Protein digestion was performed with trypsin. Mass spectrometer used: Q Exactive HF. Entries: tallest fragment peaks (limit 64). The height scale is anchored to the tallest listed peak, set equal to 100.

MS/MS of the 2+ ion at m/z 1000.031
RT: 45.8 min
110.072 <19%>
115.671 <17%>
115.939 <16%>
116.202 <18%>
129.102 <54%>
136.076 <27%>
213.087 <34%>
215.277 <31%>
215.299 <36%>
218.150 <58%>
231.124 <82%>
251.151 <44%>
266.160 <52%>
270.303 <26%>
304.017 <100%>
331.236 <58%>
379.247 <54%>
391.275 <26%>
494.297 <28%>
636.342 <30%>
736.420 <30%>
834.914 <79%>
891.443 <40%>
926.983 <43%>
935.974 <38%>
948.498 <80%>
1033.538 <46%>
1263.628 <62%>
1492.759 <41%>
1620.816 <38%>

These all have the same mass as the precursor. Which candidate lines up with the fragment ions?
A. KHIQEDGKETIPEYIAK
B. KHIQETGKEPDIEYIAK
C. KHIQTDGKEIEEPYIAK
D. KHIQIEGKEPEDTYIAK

B. Series b and y, matched ions: 12 for A, 15 for B, 11 for C and 11 for D.

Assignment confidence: 0.99
Fragment annotation: 110.072 -> H immonium, 129.102 -> y1-H2O, 136.076 -> Y immonium, 213.087 -> int PD, 218.150 -> y2, 251.151 -> int HI, 266.160 -> b2, 331.236 -> y3, 379.247 -> b3, 494.297 -> y4, 636.342 -> b5, 736.420 -> y6, 834.914 -> b14++, 891.443 -> b15++, 926.983 -> b16++, 935.974 -> y16++, 948.498 -> y8, 1033.538 -> b9-H2O, 1263.628 -> b11, 1492.759 -> y13, 1620.816 -> y14